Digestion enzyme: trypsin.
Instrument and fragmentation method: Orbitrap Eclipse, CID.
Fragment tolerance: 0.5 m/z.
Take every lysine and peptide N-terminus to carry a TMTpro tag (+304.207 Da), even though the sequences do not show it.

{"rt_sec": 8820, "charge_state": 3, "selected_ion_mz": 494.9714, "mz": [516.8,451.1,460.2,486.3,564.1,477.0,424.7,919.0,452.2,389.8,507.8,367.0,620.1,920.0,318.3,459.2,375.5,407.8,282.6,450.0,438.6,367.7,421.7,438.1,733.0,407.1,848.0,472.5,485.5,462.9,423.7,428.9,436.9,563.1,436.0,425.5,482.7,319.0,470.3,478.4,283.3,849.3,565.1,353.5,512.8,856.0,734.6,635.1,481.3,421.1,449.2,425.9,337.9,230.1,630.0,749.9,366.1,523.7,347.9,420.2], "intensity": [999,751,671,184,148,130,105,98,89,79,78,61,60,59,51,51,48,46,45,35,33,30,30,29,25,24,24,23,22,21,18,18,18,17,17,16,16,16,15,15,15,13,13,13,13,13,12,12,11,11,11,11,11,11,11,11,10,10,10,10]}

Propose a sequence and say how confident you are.
SDLLDAIK (very likely, 95%)

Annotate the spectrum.
y2^2 282.6, y4^2 375.5, b5^2 424.7, y1 451.1, y1+i 452.2, b6^2 460.2, b7^2 516.8, y2 564.1, y2+i 565.1, b3 620.1

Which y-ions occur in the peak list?
y1, y2 and y4.

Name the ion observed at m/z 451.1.
At m/z 451.1: y1, corresponding to the last residue (K), charge 1+.

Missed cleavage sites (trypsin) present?
There are none.

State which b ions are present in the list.
b3, b5, b6 and b7.